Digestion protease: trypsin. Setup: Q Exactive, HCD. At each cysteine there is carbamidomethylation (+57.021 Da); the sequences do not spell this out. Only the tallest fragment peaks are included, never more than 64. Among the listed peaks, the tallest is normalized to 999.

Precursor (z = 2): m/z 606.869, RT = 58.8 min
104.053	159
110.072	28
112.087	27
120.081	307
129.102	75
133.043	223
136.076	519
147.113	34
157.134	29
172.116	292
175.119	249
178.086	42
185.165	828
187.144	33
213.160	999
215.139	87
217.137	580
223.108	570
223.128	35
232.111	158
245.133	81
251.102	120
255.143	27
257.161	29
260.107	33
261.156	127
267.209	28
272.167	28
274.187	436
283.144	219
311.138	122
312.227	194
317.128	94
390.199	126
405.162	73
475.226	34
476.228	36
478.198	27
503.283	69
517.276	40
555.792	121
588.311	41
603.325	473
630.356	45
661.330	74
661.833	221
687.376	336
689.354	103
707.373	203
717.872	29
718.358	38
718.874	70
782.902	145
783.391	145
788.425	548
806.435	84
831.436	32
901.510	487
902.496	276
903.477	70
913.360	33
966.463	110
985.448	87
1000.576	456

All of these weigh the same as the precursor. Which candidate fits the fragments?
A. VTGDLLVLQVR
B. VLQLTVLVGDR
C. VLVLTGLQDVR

Candidate C.

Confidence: 99%
Fragment ions: 112.087 imm. R-17; 175.119 y1; 185.165 a2; 187.144 internal LT-28; 213.160 b2; 215.139 internal LT; 257.161 y2-17; 274.187 y2; 312.227 b3; 517.276 y4; 630.356 y5; 687.376 y6; 788.425 y7; 901.510 y8; 1000.576 y9